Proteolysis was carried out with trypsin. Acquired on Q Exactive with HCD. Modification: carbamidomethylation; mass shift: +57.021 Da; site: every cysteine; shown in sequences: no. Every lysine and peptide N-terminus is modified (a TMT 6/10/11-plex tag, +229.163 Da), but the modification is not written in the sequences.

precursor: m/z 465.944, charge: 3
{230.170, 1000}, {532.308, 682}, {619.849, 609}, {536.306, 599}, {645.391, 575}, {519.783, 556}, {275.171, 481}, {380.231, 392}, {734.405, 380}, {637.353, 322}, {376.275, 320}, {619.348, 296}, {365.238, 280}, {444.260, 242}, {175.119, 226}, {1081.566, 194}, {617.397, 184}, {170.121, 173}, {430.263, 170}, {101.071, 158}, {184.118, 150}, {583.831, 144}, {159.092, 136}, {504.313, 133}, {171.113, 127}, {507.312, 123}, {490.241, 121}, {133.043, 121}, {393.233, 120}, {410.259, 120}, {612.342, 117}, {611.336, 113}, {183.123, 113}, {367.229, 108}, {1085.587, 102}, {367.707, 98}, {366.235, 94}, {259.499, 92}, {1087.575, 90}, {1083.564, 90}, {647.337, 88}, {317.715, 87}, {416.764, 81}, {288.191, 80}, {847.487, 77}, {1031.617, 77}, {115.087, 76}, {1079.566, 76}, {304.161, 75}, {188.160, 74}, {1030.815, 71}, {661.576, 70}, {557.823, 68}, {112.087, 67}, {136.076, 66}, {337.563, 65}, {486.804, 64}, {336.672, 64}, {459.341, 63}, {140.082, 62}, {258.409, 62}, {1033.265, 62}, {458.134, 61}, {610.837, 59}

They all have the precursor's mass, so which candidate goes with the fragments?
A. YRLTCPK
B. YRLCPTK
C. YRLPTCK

Pick C, YRLPTCK. Count of matched b and y ions: 6 for A, 6 for B and 8 for C.

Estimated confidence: 99%
Labelled peaks: tag ion = 230.170; b(2)-NH3 = 532.308; y(2) = 536.306; b(3)-NH3 = 645.391; b(2) 2+ = 275.171; y(4) = 734.405; y(3) = 637.353; y(1) = 376.275; y(3)-H2O = 619.348; a(1) = 365.238; Imm-C(cam) = 133.043; b(1) = 393.233; y(4) 2+ = 367.707; y(5) = 847.487; Imm-R-NH3 = 112.087; Imm-Y = 136.076